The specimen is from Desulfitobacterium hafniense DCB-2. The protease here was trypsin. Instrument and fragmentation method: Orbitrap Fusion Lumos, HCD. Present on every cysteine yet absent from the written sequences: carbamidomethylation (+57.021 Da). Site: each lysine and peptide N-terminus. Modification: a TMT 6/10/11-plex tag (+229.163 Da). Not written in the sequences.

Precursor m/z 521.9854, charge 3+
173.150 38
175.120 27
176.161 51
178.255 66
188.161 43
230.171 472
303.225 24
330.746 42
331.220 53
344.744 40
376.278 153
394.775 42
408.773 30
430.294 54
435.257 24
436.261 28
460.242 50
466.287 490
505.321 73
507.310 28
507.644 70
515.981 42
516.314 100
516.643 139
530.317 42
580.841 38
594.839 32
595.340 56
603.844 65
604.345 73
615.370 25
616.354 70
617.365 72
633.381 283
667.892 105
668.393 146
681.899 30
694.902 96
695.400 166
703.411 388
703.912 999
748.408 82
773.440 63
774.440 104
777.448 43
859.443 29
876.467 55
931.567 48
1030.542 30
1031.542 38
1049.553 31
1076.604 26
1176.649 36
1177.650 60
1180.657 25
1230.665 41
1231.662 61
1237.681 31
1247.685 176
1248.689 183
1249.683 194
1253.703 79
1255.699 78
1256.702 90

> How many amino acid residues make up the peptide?
Its length is 7 residues.

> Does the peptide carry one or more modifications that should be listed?
No, none to report.

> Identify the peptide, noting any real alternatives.
TKQDQEK (prob. 99%)

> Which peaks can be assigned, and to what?
230.17: whole tag | 303.23: a1 | 331.22: b1 | 344.74: b2++ | 376.28: y1 | 408.77: b3++ | 466.29: b4++ | 505.32: y2 | 515.98: p-H2O+++ | 516.31: p-NH3+++ | 516.64: p-NH3+++ M+1 | 530.32: b5++ | 594.84: b6++ | 615.37: y3-H2O | 616.35: y3-NH3 | 617.37: y6++ | 633.38: y3 | 748.41: y4 | 859.44: y5-NH3 | 876.47: y5 | 931.57: b4

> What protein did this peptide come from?
Elongation factor G (fusA, B8G1W3), residues 415 to 421.

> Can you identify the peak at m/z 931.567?
The peak at m/z 931.567 is the ion b4, which here means the first 4 residues (TKQD), charge 1+.

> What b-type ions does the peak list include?
b1, b2, b3, b4, b5 and b6.

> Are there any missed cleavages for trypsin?
Uncut after K2; total 1.